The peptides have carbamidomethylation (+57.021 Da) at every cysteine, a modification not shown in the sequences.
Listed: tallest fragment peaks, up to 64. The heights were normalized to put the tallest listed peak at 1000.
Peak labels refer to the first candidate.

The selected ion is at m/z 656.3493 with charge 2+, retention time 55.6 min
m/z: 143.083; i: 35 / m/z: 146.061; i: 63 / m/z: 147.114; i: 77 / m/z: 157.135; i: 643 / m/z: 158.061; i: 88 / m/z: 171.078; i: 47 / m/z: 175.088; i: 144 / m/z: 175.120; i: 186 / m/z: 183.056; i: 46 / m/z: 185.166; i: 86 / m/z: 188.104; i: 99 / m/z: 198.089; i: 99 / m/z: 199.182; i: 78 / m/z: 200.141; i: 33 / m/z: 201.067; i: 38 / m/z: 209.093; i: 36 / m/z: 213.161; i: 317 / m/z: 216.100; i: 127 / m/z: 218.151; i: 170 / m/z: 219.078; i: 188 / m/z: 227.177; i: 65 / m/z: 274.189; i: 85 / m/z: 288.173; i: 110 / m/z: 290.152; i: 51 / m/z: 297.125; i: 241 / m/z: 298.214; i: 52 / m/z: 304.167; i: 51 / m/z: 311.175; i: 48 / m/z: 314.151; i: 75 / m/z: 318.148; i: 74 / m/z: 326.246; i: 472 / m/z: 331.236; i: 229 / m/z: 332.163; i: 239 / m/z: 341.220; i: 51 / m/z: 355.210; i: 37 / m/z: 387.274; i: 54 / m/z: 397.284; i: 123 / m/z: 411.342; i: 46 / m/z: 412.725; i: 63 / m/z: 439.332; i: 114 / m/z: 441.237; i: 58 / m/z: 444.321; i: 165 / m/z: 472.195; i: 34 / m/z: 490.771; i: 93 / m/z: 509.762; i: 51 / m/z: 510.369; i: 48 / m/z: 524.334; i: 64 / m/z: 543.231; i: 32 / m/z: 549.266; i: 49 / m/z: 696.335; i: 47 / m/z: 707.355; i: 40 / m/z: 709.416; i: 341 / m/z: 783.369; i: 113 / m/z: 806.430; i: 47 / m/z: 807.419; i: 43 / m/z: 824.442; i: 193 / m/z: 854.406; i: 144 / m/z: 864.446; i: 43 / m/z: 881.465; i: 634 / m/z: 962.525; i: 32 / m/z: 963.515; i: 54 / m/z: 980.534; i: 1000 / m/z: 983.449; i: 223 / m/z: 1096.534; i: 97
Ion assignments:
175.120,y1 +R
274.189,y2 +V
387.274,y3 +I
524.334,y4 +H
824.442,y7 +NGE
412.725,y7 2+
881.465,y8 +G
441.237,y8 2+
980.534,y9 +V
490.771,y9 2+
332.163,b2 +LW(diox)
806.430,y7-H2O
807.419,y7-NH3
864.446,y8-NH3
962.525,y9-H2O
963.515,y9-NH3
314.151,b2-H2O
304.167,a2
Leading candidate: LW(diox)VGNGEHIVR 90%
Formula: C58H90N18O17 | Calculated mass: 1310.6731 Da | Precursor mass error: +8.3 ppm | Share of listed intensity explained: 35% | Cleavages seen: 7 of 10 | Protein: Uncharacterized protein (A0A8R1WFA7) | Protein positions: 84-94 | Species: Bombyx mori | Neutral mass: 1310.684 Da

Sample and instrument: Derived from Bombyx mori. Sample conditions: material: whole animal; time: egg, freshly laid (white); stage: egg. Proteins were subjected to digestion with trypsin. Instrument: Orbitrap Exploris 480, HCD.